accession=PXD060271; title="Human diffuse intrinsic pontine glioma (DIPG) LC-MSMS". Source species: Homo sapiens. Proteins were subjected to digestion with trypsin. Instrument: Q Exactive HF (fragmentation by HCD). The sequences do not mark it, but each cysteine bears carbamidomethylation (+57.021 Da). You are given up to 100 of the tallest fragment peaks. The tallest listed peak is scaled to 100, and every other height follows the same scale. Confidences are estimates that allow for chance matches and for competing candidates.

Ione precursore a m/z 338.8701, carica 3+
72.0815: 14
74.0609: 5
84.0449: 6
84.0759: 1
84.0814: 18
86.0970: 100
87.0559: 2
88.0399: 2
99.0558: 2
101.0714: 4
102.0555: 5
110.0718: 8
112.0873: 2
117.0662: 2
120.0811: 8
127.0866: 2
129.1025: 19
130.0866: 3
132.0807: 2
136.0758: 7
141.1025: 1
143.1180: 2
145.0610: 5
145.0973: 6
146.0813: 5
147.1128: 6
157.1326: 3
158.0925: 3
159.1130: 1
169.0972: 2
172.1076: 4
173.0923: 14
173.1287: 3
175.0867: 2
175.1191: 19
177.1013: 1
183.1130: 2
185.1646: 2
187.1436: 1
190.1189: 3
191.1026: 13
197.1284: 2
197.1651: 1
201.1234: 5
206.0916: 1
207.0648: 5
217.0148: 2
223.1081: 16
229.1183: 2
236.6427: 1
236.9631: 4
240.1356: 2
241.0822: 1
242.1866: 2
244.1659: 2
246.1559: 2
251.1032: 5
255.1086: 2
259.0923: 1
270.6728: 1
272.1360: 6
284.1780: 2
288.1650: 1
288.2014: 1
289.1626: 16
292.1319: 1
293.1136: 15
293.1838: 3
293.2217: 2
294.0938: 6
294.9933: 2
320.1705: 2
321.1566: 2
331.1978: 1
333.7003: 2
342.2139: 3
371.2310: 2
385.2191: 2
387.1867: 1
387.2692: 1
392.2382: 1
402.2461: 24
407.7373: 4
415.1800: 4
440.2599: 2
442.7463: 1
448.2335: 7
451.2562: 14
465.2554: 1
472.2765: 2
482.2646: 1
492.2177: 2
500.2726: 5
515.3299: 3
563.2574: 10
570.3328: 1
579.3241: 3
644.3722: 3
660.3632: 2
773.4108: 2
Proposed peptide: LKEEILNR
How sure: high
Runners-up: none close
Modifications: none
Molecular formula: C44H79N13O14
Monoisotopic mass: 1013.5869 Da
Precursor mass error: +1.5 ppm
Matched intensity: 45%
Bonds covered: 7 of 7
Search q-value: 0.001
Fragment ions: 84.0449 -> imm(E-H2O), 84.0814 -> imm(K-NH3), 86.0970 -> imm(L/I), 87.0559 -> imm(N), 102.0555 -> imm(E), 112.0873 -> imm(R-NH3), 158.0925 -> y1-NH3, 175.1191 -> y1, 242.1866 -> b2, 272.1360 -> y2-NH3, 289.1626 -> y2, 371.2310 -> b3, 385.2191 -> y3-NH3, 387.1867 -> int. KEE, 402.2461 -> y3, 442.7463 -> y7-NH3++, 451.2562 -> y7++, 472.2765 -> a4, 482.2646 -> b4-H2O, 500.2726 -> b4, 515.3299 -> y4, 644.3722 -> y5, 773.4108 -> y6